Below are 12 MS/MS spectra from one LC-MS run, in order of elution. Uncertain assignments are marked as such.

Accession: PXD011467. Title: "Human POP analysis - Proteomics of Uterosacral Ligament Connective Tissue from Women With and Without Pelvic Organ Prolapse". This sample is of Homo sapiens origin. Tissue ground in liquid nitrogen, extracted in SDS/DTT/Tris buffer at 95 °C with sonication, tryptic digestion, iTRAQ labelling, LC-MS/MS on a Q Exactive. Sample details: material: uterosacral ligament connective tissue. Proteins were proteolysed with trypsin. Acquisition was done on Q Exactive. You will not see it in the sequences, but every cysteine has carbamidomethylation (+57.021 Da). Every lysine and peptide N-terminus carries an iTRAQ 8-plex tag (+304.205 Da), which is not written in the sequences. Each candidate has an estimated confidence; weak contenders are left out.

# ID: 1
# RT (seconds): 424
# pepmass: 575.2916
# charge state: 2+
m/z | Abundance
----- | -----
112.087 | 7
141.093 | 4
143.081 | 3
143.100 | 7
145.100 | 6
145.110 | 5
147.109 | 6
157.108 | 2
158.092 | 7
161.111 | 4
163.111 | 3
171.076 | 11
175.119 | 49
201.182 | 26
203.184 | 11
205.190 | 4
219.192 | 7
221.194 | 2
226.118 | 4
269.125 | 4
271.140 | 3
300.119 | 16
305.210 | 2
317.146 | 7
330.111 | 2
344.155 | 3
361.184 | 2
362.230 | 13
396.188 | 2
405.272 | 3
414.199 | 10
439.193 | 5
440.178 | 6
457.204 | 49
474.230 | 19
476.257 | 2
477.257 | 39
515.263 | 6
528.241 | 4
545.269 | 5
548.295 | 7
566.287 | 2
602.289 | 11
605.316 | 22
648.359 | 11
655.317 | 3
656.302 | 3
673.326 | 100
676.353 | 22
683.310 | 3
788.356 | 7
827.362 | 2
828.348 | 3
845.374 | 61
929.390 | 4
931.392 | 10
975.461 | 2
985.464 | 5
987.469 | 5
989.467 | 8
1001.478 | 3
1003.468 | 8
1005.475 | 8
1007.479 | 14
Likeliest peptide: GDAGAP(+15.99)GER, 90%
Modified residues: oxidation on P6
Calculated mass: 1148.5729 Da
Residues the ladder does not order: G7-E8
Peak labels: 175.119 is y1, 361.184 is y3, 474.230 is y4, 545.269 is y5, 602.289 is y6, 673.326 is y7, 788.356 is y8, 362.230 is b1, 477.257 is b2, 548.295 is b3, 605.316 is b4, 676.353 is b5, 975.461 is b8, 157.108 is y1-H2O, 158.092 is y1-NH3, 344.155 is y3-NH3, 457.204 is y4-NH3, 528.241 is y5-NH3, 655.317 is y7-H2O, 656.302 is y7-NH3, 648.359 is a5, 566.287 is prec-H2O^2, 143.081 is internal P(+15.99)G-CO, 171.076 is internal P(+15.99)G, 300.119 is internal P(+15.99)GE, 112.087 is Imm-R-NH3, 305.210 is whole tag

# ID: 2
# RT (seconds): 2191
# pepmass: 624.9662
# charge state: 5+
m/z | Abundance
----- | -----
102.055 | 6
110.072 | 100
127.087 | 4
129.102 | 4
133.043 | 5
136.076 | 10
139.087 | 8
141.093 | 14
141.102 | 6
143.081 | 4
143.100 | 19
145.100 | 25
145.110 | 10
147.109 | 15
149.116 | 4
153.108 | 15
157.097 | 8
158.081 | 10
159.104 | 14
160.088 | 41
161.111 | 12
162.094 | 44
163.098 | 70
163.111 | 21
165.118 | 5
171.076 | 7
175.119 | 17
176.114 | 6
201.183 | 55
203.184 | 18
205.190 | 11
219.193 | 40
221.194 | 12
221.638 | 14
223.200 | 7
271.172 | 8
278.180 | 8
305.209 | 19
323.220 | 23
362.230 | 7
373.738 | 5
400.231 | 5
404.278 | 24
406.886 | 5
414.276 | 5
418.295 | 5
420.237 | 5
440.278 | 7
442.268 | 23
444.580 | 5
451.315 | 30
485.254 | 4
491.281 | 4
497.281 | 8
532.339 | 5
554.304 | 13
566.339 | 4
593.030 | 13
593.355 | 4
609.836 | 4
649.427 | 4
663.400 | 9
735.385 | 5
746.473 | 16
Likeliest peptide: no reliable match

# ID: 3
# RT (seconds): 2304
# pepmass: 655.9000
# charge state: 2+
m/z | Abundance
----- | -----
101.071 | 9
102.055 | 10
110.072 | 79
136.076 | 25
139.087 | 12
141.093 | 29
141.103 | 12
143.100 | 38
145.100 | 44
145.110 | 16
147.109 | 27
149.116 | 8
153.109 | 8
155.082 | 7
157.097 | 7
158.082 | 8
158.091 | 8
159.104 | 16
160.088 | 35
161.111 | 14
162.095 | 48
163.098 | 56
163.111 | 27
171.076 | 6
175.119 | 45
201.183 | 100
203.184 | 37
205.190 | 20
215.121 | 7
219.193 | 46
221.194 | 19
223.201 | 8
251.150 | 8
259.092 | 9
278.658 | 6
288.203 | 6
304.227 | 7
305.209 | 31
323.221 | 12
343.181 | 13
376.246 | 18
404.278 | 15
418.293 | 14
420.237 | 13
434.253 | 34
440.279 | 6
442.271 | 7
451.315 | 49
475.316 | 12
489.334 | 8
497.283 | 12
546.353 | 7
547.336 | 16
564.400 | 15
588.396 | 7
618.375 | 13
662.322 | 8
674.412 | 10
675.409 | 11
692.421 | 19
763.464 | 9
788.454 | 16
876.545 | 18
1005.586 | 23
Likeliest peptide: ELAPGLHLR as its M+1 isotope, 98%
Modified residues: only the fixed ones
Calculated mass: 1308.7821 Da
Residues the ladder does not order: P4-H7
Peak labels: 175.119 is y1, 288.203 is y2, 692.421 is y6, 763.464 is y7, 876.545 is y8, 434.253 is b1, 547.336 is b2, 618.375 is b3, 158.091 is y1-NH3, 102.055 is Imm-E, 110.072 is Imm-H

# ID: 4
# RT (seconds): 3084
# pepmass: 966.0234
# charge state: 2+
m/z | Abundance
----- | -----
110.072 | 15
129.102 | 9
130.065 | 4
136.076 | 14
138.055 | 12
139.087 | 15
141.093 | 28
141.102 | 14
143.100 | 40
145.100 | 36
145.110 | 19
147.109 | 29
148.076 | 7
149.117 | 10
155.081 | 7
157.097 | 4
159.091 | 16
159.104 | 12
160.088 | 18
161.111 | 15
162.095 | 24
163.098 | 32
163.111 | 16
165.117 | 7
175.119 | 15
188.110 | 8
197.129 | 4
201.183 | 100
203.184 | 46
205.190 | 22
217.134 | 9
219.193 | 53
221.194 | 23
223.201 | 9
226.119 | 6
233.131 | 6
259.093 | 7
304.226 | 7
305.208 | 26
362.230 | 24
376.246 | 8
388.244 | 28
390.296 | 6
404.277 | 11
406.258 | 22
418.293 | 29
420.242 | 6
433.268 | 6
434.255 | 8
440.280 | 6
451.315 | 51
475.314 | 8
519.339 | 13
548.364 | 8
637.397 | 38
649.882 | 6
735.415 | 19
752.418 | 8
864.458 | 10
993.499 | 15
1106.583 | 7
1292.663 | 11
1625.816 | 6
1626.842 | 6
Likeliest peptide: TLTDEELADWK as its M+2 isotope, 99%
Modified residues: only the fixed ones
Calculated mass: 1928.0352 Da
Residues the ladder does not order: T3-D4
Peak labels: 451.315 is y1, 637.397 is y2, 752.418 is y3, 406.258 is b1, 519.339 is b2, 735.415 is b4, 864.458 is b5, 993.499 is b6, 1106.583 is b7, 1292.663 is b9, 159.091 is Imm-W, 305.208 is whole tag

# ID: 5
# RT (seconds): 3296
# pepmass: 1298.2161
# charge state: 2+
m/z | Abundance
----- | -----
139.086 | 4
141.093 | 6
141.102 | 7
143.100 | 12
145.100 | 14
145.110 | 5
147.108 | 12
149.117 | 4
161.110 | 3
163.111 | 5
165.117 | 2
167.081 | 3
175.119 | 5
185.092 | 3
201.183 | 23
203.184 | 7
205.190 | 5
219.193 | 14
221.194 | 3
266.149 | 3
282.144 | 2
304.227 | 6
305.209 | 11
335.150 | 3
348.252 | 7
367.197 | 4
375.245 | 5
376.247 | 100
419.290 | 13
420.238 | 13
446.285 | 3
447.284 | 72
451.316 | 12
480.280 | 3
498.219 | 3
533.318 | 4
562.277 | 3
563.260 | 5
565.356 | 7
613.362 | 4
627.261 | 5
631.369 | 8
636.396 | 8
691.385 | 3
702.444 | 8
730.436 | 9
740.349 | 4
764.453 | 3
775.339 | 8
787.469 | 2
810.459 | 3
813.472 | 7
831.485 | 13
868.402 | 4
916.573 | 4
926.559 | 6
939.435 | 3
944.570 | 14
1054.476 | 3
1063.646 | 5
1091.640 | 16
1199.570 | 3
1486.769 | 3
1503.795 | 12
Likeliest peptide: AAPSVTLFPPSSEELQANK as its M+1 isotope, 99%
Modified residues: only the fixed ones
Calculated mass: 2593.4213 Da
Residues the ladder does not order: P3-S4, P9-L15
Peak labels: 451.316 is y1, 565.356 is y2, 636.396 is y3, 764.453 is y4, 1503.795 is y11, 376.247 is b1, 447.284 is b2, 631.369 is b4, 730.436 is b5, 831.485 is b6, 944.570 is b7, 1091.640 is b8, 1486.769 is y11-NH3, 613.362 is b4-H2O, 813.472 is b6-H2O, 926.559 is b7-H2O, 348.252 is a1, 419.290 is a2, 702.444 is a5, 916.573 is a7, 1063.646 is a8, 167.081 is internal PS-H2O, 185.092 is internal PS, 282.144 is internal PPS, 498.219 is internal PPSSE, 627.261 is internal PPSSEE, 305.209 is whole tag

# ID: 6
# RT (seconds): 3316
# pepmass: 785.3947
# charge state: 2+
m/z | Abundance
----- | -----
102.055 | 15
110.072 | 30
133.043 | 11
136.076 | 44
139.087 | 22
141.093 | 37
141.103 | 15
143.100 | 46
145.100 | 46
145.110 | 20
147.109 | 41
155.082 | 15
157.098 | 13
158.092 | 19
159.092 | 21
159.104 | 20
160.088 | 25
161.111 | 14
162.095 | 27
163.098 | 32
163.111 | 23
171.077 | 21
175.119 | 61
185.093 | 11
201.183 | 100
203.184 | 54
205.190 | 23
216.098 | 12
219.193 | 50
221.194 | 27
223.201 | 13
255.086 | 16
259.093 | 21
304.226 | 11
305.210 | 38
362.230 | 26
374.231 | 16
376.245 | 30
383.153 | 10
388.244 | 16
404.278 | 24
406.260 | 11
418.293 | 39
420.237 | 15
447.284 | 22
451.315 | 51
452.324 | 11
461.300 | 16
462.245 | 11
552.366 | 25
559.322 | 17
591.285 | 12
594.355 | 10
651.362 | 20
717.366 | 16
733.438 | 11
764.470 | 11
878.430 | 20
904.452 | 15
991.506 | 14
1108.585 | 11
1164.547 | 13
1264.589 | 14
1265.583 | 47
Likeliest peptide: TMEALEETWR, 80%; or another sequence or form, 20%
Peak labels: 175.119 is y1, 462.245 is y3, 591.285 is y4, 904.452 is y7, 406.260 is b1, 158.092 is y1-NH3, 102.055 is Imm-E, 159.092 is Imm-W

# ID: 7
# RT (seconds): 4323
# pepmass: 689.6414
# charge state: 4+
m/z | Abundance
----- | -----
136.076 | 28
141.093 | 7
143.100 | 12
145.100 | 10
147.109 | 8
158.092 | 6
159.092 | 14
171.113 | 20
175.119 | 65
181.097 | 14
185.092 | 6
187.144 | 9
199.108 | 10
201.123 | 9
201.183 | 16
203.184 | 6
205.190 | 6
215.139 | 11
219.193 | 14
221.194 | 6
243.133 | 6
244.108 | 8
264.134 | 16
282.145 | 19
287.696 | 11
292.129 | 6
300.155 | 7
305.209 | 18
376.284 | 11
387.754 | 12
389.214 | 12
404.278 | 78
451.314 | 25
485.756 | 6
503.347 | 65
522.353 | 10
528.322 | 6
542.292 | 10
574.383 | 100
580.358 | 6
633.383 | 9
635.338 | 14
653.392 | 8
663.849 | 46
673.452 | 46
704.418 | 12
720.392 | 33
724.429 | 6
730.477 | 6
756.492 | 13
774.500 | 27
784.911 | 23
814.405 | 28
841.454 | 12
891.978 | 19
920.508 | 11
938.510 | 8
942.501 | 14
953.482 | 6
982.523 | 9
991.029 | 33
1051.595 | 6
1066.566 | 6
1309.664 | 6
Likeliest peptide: VVAVTPTTLELGWLRPQAEVDR as its M+1 isotope, 99%
Modified residues: only the fixed ones
Calculated mass: 2753.5383 Da
Residues the ladder does not order: W13-L14, P16-E19, V20-D21
Peak labels: 175.119 is y1, 389.214 is y3, 814.405 is y7, 485.756 is y8^2, 635.338 is y10^2, 663.849 is y11^2, 720.392 is y12^2, 784.911 is y13^2, 841.454 is y14^2, 891.978 is y15^2, 942.501 is y16^2, 991.029 is y17^2, 404.278 is b1, 503.347 is b2, 574.383 is b3, 673.452 is b4, 774.500 is b5, 158.092 is y1-NH3, 953.482 is y8-NH3, 1066.566 is y9-NH3, 1309.664 is y11-NH3, 982.523 is y17-NH3^2, 756.492 is b5-H2O, 376.284 is a1, 171.113 is internal VA, 181.097 is internal TP-H2O, 187.144 is internal TL-CO, 199.108 is internal TP, 201.123 is internal VT, 215.139 is internal TL, 243.133 is internal LE, 244.108 is internal GW, 282.145 is internal TPT-H2O, 300.155 is internal TPT, 159.092 is Imm-W

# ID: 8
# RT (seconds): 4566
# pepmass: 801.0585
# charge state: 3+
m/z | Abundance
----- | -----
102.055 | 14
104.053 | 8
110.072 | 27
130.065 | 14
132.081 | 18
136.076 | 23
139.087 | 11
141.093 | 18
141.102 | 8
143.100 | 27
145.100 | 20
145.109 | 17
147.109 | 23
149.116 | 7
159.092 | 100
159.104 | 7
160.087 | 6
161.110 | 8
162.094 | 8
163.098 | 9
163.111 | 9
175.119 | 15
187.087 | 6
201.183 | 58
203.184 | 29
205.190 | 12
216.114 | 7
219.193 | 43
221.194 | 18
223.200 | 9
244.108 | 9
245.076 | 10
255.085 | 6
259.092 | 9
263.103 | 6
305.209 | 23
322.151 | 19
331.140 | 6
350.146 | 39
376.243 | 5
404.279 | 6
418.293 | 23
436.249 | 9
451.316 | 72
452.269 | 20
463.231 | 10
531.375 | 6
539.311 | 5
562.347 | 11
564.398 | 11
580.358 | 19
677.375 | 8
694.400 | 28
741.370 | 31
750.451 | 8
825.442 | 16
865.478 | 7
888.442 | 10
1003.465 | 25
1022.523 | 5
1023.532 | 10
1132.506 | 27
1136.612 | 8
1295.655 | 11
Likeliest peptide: FSSDFDELSGWMNEK as its M+1 isotope, 99%
Modified residues: only the fixed ones
Calculated mass: 2399.1565 Da
Residues the ladder does not order: F1-S2, S3-D4, L8-W11
Peak labels: 451.316 is y1, 580.358 is y2, 694.400 is y3, 825.442 is y4, 539.311 is b2, 741.370 is b4, 888.442 is b5, 1003.465 is b6, 1132.506 is b7, 562.347 is y2-H2O, 677.375 is y3-NH3, 331.140 is internal SGW, 102.055 is Imm-E, 104.053 is Imm-M, 159.092 is Imm-W, 305.209 is whole tag

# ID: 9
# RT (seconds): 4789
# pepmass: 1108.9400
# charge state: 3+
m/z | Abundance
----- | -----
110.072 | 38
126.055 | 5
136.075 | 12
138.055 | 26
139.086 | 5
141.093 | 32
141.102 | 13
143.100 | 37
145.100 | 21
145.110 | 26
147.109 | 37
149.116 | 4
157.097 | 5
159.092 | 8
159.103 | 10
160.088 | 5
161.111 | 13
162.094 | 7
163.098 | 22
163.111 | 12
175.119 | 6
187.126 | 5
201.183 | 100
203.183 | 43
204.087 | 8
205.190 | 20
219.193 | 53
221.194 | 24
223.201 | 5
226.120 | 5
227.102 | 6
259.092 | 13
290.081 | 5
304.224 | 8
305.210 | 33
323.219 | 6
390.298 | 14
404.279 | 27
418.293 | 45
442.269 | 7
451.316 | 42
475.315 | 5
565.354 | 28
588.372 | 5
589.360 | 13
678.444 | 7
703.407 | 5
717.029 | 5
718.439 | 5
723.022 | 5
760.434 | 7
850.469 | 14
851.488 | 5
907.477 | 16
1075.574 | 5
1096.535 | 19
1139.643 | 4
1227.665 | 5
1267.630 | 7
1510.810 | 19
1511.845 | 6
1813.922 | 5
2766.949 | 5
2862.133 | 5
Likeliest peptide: IGNNFMDGLKDGIILCEFINK as its M+1 isotope, 99%
Modified residues: only the fixed ones
Calculated mass: 3322.8186 Da
Residues the ladder does not order: M6-D7, G8-D11, G12-I14, L15-F18
Peak labels: 451.316 is y1, 565.354 is y2, 678.444 is y3, 1227.665 is y7, 418.293 is b1, 475.315 is b2, 589.360 is b3, 703.407 is b4, 850.469 is b5, 1096.535 is b7, 907.477 is b11^2, 390.298 is a1, 718.439 is internal DGLK, 305.210 is whole tag

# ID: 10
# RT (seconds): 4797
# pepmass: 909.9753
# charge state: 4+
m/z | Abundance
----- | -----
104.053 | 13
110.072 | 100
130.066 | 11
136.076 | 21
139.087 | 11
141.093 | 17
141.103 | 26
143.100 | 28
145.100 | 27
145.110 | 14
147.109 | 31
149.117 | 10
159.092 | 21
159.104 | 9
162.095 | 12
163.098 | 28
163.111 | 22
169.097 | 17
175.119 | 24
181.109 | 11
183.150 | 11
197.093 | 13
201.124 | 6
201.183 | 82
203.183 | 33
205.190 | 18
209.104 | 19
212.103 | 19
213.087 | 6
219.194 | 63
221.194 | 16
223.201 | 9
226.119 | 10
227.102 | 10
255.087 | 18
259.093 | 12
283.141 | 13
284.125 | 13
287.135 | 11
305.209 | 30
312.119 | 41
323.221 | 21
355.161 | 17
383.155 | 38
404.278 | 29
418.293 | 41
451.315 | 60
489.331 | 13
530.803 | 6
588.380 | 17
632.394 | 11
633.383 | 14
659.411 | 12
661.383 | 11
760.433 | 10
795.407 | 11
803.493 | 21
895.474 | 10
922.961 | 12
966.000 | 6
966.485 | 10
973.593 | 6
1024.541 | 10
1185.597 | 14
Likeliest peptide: LALSNVAPLTGNVYSGFGFHSAQDSALLYYR as its M+1 isotope, 30%; or another sequence or form, 70%
Peak labels: 175.119 is y1, 418.293 is b1, 489.331 is b2, 803.493 is b5, 973.593 is b7, 110.072 is Imm-H, 136.076 is Imm-Y, 305.209 is whole tag

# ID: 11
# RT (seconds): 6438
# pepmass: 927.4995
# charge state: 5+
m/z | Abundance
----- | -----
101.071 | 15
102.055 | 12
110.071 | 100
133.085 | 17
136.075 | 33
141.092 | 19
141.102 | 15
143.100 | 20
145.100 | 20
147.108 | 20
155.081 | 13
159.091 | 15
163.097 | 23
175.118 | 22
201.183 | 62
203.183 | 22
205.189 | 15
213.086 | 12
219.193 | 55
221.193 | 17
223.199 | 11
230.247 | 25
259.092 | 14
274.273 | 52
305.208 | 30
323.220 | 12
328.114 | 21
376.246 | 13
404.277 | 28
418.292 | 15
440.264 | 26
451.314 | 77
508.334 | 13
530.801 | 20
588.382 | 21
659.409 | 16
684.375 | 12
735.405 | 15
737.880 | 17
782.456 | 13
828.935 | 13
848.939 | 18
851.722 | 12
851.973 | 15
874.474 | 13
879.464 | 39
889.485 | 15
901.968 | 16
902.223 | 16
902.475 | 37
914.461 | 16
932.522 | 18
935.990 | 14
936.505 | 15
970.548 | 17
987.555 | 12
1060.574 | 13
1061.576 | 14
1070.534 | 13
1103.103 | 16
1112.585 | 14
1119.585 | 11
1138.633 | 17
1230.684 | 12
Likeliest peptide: AMAVLTDHPYASLTLPDDAAADCLFLRPGLPGVPPFLLHR as its M+1 isotope, 45%; or MEVKTSLLDNMIGVGDMVLLEPLNEETFINNLK as its M+1 isotope, 10%; or another sequence or form, 45%
The fragments do not clearly separate these candidates.
Peak labels for the first candidate: 175.118 is y1, 782.456 is y6, 440.264 is y7^2, 735.405 is y19^3, 376.246 is b1, 737.880 is b11^2, 828.935 is b13-H2O^2, 879.464 is b14-H2O^2, 935.990 is b15-H2O^2, 328.114 is internal PDD, 110.071 is Imm-H, 136.075 is Imm-Y, 305.208 is whole tag

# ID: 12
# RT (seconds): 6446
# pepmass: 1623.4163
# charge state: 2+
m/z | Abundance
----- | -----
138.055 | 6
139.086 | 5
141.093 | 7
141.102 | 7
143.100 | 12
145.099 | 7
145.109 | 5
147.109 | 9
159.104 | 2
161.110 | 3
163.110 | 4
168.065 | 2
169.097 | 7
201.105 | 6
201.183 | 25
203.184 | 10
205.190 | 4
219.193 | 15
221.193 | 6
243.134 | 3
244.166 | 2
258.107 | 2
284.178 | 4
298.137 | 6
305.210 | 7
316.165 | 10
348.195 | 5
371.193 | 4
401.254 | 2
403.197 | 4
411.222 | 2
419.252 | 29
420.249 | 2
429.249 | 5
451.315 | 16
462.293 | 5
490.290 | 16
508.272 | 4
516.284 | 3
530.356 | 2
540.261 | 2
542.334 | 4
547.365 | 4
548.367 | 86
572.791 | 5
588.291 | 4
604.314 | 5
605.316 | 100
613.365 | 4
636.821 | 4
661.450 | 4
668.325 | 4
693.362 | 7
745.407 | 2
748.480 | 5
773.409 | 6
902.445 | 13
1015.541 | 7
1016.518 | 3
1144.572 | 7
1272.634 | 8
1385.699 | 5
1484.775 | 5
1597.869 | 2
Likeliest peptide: NADPAELEQIVLSPAFILAAESLPK as its M+1 isotope, 99%
Modified residues: only the fixed ones
Calculated mass: 3243.8216 Da
Residues the ladder does not order: P4-A5, S13-E21
Peak labels: 451.315 is y1, 548.367 is y2, 661.450 is y3, 748.480 is y4, 419.252 is b1, 490.290 is b2, 605.316 is b3, 773.409 is b5, 902.445 is b6, 1015.541 is b7, 1144.572 is b8, 1272.634 is b9, 1385.699 is b10, 1484.775 is b11, 1597.869 is b12, 530.356 is y2-H2O, 588.291 is b3-NH3, 462.293 is a2, 745.407 is a5, 141.102 is internal PA-CO, 169.097 is internal PA, 243.134 is internal EL, 258.107 is internal EQ, 298.137 is internal PAE, 316.165 is internal PAF, 371.193 is internal LEQ, 403.197 is internal SPAF, 411.222 is internal PAEL, 429.249 is internal PAFI, 540.261 is internal PAELE, 542.334 is internal PAFIL, 613.365 is internal PAFILA, 668.325 is internal PAELEQ, 305.210 is whole tag